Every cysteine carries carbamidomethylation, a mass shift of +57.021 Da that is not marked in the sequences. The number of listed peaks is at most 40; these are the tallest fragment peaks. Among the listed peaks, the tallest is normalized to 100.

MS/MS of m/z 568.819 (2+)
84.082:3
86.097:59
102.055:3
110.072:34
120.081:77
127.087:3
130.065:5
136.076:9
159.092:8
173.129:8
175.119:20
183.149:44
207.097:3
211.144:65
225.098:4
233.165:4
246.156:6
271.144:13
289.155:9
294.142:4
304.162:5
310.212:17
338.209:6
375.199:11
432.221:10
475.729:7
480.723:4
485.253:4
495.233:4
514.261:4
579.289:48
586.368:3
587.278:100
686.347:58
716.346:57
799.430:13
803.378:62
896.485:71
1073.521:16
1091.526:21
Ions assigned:
mz,ion
86.097,imm. L/I
102.055,imm. E
175.119,y(1)
183.149,internal PI-CO
211.144,internal PI
246.156,y(2)
294.142,y(5) 2+
310.212,a(3)
338.209,b(3)
375.199,y(3)
587.278,y(5)
686.347,y(6)
799.430,y(7)
896.485,y(8)
Peptide call: (fo)-IVPIVPDEAR, very likely, 90%
Modifications: formylation on the N-terminus | Chemical formula: C51H85N13O16 | Share of listed intensity explained: 53% | Backbone bonds with an ion: 7 of 9 | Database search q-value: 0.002 | Organism: Pseudomonas aeruginosa | Measured neutral mass: 1135.623 Da

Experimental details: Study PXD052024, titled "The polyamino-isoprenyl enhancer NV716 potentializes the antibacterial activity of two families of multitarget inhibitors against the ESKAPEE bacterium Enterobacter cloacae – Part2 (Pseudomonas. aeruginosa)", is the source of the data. Sample source (organism): Pseudomonas aeruginosa BWHPSA046. Lysate (1 mg/mL) incubated with CyC32yne 200 µM or DMSO overnight; click reaction with desthiobiotin-PEG3-azide; acetone precipitation; streptavidin enrichment; in-gel trypsin digestion; nanoLC-MS/MS on Q Exactive Plus (HCD). Recorded for this sample: strain: PAO1; material: total cell lysate; extract: streptavidin enrichment of desthiobiotin-clicked proteins. The protease here was trypsin. MS used: Q Exactive Plus. Note that fragments of known charge are reported as if singly charged.